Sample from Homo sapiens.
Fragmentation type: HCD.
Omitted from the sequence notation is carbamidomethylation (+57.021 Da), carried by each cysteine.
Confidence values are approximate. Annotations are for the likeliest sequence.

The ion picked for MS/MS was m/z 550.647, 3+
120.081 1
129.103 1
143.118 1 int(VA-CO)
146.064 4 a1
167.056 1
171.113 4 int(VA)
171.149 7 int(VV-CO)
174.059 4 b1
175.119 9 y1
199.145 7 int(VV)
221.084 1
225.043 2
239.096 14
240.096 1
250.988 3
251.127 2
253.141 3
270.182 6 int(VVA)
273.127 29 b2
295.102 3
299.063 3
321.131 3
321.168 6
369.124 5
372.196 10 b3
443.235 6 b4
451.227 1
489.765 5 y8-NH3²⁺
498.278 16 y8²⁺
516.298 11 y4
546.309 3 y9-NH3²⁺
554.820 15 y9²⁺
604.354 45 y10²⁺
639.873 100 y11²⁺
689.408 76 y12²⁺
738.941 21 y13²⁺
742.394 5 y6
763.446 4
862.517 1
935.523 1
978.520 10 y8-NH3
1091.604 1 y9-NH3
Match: (ac)-MVVAVIPRPEPMLR
P(correct): 99%
Mods: acetylation on the N-terminus
Chemical formula: C74H128N20O18S2
Explained intensity: 87%
Cleavages seen: 9 of 13
Organism: Homo sapiens
Precursor neutral mass: 1648.919 Da
Stretches of unproven order: P7-R8, P9-E10, P11-L13